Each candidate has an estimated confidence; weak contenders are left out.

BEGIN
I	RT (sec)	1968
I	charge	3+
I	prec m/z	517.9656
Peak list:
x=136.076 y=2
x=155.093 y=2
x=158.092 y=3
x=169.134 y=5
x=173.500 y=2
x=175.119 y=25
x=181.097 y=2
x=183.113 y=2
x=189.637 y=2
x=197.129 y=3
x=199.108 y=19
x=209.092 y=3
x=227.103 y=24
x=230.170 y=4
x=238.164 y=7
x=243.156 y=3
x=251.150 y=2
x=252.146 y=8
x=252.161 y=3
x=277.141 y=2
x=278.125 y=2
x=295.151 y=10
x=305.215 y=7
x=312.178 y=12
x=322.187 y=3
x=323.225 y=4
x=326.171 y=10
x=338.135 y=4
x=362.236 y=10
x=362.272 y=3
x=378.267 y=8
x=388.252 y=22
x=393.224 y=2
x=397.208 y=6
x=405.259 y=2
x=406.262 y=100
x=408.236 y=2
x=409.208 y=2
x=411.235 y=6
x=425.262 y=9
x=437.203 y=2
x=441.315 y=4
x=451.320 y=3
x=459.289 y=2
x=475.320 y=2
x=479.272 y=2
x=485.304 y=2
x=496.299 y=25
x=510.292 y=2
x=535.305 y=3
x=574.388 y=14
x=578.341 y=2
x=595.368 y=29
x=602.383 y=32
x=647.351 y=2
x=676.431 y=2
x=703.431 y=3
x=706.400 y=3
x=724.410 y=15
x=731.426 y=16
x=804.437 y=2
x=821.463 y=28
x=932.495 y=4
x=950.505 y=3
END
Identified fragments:
175.119  y(1) +R
312.178  y(2) +H
425.262  y(3) +I
496.299  y(4) +A
595.368  y(5) +V
724.410  y(6) +E
821.463  y(7) +P
411.235  y(7)++
950.505  y(8) +E
406.262  b(1) +[TMTpro]-T
602.383  b(3) +PV
731.426  b(4) +E
158.092  y(1)-NH3
295.151  y(2)-NH3
408.236  y(3)-NH3
479.272  y(4)-NH3
578.341  y(5)-NH3
706.400  y(6)-H2O
804.437  y(7)-NH3
932.495  y(8)-H2O
485.304  b(2)-H2O
378.267  a(1)
475.320  a(2)
574.388  a(3)
703.431  a(4)
169.134  internal PV-CO
197.129  internal PV
199.108  internal EP-CO
209.092  internal EP-H2O
227.103  internal EP
251.150  internal IH
322.187  internal AIH
326.171  internal PVE
397.208  internal PEVA
510.292  internal PEVAI
647.351  internal PEVAIH
305.215  cleaved tag
Top candidate: [TMTpro]-TPVEPEVAIHR (secure)
Bonds covered: 9 of 10
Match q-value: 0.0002

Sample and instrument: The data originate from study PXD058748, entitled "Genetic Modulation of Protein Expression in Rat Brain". This one is from Rattus norvegicus. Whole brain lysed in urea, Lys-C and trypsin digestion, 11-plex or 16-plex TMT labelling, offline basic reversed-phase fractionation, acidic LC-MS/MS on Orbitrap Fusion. Sample details: material: whole brain. Digestion protease: trypsin. Mass spectrometer Orbitrap Fusion, fragmentation HCD.